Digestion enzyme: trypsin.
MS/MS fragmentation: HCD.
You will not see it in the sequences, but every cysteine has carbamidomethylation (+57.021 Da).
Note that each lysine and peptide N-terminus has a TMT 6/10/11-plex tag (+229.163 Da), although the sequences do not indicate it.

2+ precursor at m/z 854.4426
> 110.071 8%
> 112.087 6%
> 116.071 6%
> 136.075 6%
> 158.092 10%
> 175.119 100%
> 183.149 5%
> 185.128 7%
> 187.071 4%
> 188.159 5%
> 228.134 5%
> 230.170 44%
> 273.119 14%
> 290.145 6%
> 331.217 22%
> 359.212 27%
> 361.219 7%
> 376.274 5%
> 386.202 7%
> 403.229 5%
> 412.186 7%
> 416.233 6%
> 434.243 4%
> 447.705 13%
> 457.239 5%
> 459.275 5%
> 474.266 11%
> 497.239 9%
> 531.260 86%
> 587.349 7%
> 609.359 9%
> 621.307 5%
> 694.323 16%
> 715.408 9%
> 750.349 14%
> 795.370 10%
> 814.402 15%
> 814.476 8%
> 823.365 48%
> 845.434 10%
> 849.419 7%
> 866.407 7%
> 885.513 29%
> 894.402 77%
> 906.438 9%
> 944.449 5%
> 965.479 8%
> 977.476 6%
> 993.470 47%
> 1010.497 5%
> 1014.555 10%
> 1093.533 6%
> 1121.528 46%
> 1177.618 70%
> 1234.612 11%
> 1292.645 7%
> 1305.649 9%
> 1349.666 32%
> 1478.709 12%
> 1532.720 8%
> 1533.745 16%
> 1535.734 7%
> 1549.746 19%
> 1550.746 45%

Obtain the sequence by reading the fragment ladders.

Precursor (2+) at m/z 854.4426: neutral mass 1706.871 Da.

Stepping through the y ions from the C-terminus, beginning from water plus a proton (19.018):
y1 175.119: +156.101 = R
y2 290.145: +115.026 = D
y3 403.229: +113.084 = L/I
y4 474.266: +71.037 = A
y5 587.349: +113.083 = L/I
y6 715.408: +128.059 = Q
y7 814.476: +99.068 = V
y8 885.513: +71.037 = A
y9 1014.555: +129.042 = E
y10 1177.618: +163.063 = Y
y11 1292.645: +115.027 = D
y12 1349.666: +57.021 = G
Subtracting the last y ion from MH+: 358.21 = E with the terminal +229.16

b series, N-terminal end first, starting from the mass of a proton (1.007):
b1 359.212: +358.205 = E with the terminal +229.16
b2 416.233: +57.021 = G
b3 531.260: +115.027 = D
b4 694.323: +163.063 = Y
b5 823.365: +129.042 = E
b6 894.402: +71.037 = A
b7 993.470: +99.068 = V
b8 1121.528: +128.058 = Q
b9 1234.612: +113.084 = L/I
b10 1305.649: +71.037 = A
Spacing between the final b ion and MH+ minus water: 384.22 = residues left unassigned

EGDYEAVQIALDR, calculated mass 1706.868 Da, is the peptide that was matched. The mass differences alone cannot distinguish L from I.

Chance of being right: 99%
Peak assignments: 175.12: y1; 531.26: b3; 894.40: b6; 1177.62: y10; 823.37: b5; 993.47: b7; 1121.53: b8; 230.17: whole tag; 1349.67: y12; 885.51: y8; 359.21: b1; 331.22: a1; 694.32: b4; 273.12: y2-NH3; 474.27: y4; 1234.61: b9; 845.43: prec-H2O++; 1014.56: y9; 795.37: a5; 158.09: y1-NH3; 715.41: y6; 1305.65: b10; 814.48: y7; 965.48: a7; 386.20: y3-NH3; 1292.65: y11; 587.35: y5; 866.41: a6; 185.13: IA internal; 416.23: b2; 112.09: imm(R-NH3); 1093.53: a8; 290.15: y2; 136.08: imm(Y); 228.13: VQ internal; 403.23: y3; 457.24: y4-NH3